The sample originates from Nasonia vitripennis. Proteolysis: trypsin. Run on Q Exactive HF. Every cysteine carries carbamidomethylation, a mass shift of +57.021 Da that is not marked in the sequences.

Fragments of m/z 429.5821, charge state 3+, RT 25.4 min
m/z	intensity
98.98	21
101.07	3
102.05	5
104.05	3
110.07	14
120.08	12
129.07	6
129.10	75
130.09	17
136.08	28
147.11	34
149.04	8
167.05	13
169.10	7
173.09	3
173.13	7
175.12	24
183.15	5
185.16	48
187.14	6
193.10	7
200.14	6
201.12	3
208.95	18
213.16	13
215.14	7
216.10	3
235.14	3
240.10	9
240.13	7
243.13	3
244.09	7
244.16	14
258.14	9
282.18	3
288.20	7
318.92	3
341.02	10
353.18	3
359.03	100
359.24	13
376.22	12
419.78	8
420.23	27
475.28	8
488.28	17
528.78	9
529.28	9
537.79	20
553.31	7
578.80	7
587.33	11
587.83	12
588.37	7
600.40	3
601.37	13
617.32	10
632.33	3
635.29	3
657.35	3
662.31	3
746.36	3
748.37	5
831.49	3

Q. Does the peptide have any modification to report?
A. Modifications to report: none.

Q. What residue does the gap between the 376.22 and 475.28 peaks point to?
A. They sit 99.06 apart, and that matches valine (V) (residue mass 99.07).

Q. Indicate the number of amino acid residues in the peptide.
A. Residue count: 11.

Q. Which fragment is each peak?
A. 101.07 [imm Q] | 102.05 [imm E] | 129.10 [y1-H2O] | 130.09 [y1-NH3] | 147.11 [y1] | 185.16 [a2] | 213.16 [b2] | 258.14 [y2-NH3] | 376.22 [y3] | 475.28 [y4] | 528.78 [y9-H2O++] | 529.28 [y9-NH3++] | 537.79 [y9++] | 578.80 [y10-NH3++] | 587.33 [y10++] | 587.83 [y10++ isotope] | 588.37 [y5] | 831.49 [y7]

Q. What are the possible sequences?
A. {"LVNEDKLVTQK": "confident, 99%"}